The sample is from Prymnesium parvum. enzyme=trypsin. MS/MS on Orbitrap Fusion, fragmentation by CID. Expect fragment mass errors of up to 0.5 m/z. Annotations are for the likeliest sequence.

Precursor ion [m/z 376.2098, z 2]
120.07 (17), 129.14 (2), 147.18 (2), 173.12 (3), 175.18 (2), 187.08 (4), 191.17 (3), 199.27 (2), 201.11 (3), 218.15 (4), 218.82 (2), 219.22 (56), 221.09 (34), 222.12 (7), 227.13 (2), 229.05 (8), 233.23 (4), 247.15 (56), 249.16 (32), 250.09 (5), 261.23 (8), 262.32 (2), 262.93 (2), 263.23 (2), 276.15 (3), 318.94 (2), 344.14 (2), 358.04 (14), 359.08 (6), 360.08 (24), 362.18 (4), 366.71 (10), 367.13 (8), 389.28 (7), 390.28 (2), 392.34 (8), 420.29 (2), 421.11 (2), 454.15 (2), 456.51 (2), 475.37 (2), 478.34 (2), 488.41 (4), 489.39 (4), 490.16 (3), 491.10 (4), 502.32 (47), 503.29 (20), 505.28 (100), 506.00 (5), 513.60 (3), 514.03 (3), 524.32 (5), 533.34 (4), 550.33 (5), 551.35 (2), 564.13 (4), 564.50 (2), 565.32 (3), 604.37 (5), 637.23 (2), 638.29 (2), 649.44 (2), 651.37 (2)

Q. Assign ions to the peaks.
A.
y(3) 261.23
y(5) 505.28
y(6) 604.37
b(2) 247.15
b(3) 360.08
y(2)-NH3 187.08
b(2)-H2O 229.05
a(2) 219.22
parent-H2O^2 366.71

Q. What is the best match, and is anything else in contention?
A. FVLMGGK (confidence 99%)

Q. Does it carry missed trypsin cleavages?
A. No missed cleavages.

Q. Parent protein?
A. ArsA/GET3 Anion-transporting ATPase-like domain-containing protein (AB1Y20_023638, A0AB34JGU9), residues 414 to 420.